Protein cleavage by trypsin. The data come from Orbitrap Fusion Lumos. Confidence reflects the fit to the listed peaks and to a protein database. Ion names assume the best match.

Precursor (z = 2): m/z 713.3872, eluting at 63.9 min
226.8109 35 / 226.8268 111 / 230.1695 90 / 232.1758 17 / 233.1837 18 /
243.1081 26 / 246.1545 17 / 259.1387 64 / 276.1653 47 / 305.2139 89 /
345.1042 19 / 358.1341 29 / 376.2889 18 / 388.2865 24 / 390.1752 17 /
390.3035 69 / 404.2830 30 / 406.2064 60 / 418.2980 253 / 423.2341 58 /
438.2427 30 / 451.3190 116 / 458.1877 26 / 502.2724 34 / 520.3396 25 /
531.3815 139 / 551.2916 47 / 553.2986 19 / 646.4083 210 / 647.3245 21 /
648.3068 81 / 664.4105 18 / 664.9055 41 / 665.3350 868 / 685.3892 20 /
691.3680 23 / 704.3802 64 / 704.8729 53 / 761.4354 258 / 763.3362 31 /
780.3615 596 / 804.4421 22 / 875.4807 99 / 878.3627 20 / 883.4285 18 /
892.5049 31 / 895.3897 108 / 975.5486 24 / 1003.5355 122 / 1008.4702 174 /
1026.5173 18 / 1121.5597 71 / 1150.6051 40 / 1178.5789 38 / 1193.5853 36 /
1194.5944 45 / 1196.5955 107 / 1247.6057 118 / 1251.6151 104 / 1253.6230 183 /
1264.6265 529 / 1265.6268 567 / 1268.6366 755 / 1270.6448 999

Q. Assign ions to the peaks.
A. y2+ +TR (276.1653), y3+ +F (423.2341), y4+ +Q (551.2916), y5+ +N (665.3350), y6+ +D (780.3615), y7+ +D (895.3897), y8+ +L (1008.4702), b1+ +(+304.21)-L (418.2980), b2+ +L (531.3815), b3+ +D (646.4083), b4+ +D (761.4354), b5+ +N (875.4807), b6+ +Q (1003.5355), b7+ +F (1150.6051), y2-NH3+ (259.1387), y3-NH3+ (406.2064), y5-H2O+ (647.3245), y5-NH3+ (648.3068), y6-NH3+ (763.3362), y7-NH3+ (878.3627), a1+ (390.3035), parent-H2O++ (704.3802), parent-NH3++ (704.8729), int NQ (243.1081), int DDN (345.1042), int DNQ (358.1341), int NQF (390.1752), int LDDN (458.1877), cleaved tag (305.2139)

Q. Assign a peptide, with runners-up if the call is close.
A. (+304.21)-LLDDNQFTR
Confidence: 0.99

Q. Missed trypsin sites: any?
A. There are none.

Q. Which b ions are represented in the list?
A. b1, b2, b3, b4, b5, b6 and b7.

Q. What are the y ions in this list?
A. y2, y3, y4, y5, y6, y7 and y8.